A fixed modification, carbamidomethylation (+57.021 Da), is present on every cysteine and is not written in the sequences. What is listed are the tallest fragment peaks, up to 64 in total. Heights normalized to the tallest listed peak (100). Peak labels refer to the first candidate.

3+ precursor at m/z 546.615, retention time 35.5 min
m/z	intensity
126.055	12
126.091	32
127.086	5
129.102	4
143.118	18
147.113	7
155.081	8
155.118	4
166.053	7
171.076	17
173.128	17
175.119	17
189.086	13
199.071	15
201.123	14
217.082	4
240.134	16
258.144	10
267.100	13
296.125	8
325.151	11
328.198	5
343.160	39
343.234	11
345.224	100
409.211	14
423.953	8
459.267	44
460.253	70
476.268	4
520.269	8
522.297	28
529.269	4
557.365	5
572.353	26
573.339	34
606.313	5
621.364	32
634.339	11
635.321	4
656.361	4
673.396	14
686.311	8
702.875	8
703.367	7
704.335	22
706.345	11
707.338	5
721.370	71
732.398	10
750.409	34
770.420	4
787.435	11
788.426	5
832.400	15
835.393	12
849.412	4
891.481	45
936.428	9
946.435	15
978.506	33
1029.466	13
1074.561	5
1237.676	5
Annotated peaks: y1 +R at 175.12, y4 +INK(carb) at 573.34, y6 +NT at 788.43, y9 +GTQ at 1074.56, y10 2+ +H at 606.31, b2 +ES at 217.08, y6-H2O at 770.42, y9-NH3 2+ at 529.27, y12-NH3 2+ at 702.88, b2-H2O at 199.07, b3-H2O at 296.13, b4-H2O at 409.21, b7-H2O at 704.34, b8-H2O at 832.40, b9-H2O at 946.44, a2 at 189.09
Peptide call: ESPLHGTQNTINK(carb)R
Confidence: possible
Observed mass: 1636.823 Da

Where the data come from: The study covers Homo sapiens and Mus musculus. Protease used: trypsin. These spectra were measured on Q Exactive.